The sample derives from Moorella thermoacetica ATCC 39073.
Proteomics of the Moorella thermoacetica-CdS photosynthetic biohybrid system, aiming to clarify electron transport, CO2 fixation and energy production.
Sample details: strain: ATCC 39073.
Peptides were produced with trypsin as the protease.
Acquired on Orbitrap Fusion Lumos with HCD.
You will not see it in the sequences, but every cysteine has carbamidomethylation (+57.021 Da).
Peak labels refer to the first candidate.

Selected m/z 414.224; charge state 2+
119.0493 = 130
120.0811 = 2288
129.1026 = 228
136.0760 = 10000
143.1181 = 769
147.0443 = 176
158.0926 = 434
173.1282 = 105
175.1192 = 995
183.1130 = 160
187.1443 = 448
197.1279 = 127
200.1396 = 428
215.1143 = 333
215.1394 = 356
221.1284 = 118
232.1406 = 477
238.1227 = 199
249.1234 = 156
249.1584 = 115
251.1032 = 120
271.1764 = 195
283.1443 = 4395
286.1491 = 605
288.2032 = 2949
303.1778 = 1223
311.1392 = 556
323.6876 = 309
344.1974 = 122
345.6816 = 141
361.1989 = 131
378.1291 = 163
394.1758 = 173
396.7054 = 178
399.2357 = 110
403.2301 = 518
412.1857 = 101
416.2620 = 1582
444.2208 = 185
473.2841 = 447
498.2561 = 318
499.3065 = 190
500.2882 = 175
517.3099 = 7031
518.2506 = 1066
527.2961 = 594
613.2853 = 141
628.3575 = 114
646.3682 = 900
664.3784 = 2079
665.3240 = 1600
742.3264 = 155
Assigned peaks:
* 120.0811 = F immonium
* 136.0760 = Y immonium
* 158.0926 = y_1-NH3
* 175.1192 = y_1
* 187.1443 = int. TL-CO
* 197.1279 = int. TL-H2O
* 215.1143 = y_2-NH3
* 215.1394 = int. TL
* 221.1284 = int. FT-CO
* 232.1406 = y_2
* 249.1234 = int. FT
* 283.1443 = a_2
* 286.1491 = y_3-NH3
* 303.1778 = y_3
* 311.1392 = b_2
* 323.6876 = y_6-H2O++
* 394.1758 = b_3-H2O
* 399.2357 = y_4-NH3
* 412.1857 = b_3
* 416.2620 = y_4
* 500.2882 = y_5-NH3
* 517.3099 = y_5
* 646.3682 = y_6-H2O
* 664.3784 = y_6
Sequences that fit:
1. YFTLAGR (prob. 0.99)
Modified residues: none | Molecular formula: C39H58N10O10 | Monoisotopic mass: 826.4337 Da | Backbone bonds with an ion: 6 of 6 | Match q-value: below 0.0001 | Neutral mass: 826.433 Da